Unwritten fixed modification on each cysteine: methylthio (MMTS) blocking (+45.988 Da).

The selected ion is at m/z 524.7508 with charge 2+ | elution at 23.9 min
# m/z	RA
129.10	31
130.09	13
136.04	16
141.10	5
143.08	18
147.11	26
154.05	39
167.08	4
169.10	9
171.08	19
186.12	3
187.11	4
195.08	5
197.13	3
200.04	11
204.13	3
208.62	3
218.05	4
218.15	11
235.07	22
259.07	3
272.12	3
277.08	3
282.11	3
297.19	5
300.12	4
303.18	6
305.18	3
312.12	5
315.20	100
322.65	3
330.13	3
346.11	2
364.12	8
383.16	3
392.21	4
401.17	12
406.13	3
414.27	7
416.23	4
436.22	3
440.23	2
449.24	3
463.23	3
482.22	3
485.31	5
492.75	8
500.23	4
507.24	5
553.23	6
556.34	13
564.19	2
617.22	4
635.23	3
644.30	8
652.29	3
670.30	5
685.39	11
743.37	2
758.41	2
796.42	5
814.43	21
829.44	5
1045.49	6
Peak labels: 147.11 = y1, 218.15 = y2, 315.20 = y3, 414.27 = y4, 485.31 = y5, 556.34 = y6, 685.39 = y7, 814.43 = y8, 235.07 = b2, 364.12 = b3, 564.19 = b5, 635.23 = b6, 129.10 = y1-H2O, 130.09 = y1-NH3, 297.19 = y3-H2O, 796.42 = y8-H2O, 171.08 = b2-CH4SO, 300.12 = b3-CH4SO, 346.11 = b3-H2O, 617.22 = b6-H2O, 670.30 = b7-CH4SO, 492.75 = precursor-CH4SO++, 141.10 = int(PA-CO), 143.08 = int(AA), 169.10 = int(PA), 197.13 = int(VP), 259.07 = int(M(ox)E-H2O), 272.12 = int(EAA), 277.08 = int(M(ox)E), 312.12 = int(EEA-H2O), 330.13 = int(EEA), 401.17 = int(EEAA), 406.13 = int(M(ox)EE)
Rank 1: SM(ox)EEAAVPAK
Conf.: 0.99
Elemental formula: C43H73N11O17S
Monoisotopic mass: 1047.4907 Da
Mass error: -3.4 ppm
Explained intensity: 69%
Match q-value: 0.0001
Measured neutral mass: 1047.487 Da
Residues the ladder does not order: S1-M2

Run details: Species: Marchantia polymorpha. Peptides were produced with trypsin as the protease. Fragmentation by HCD; spectra measured on Orbitrap Exploris 480.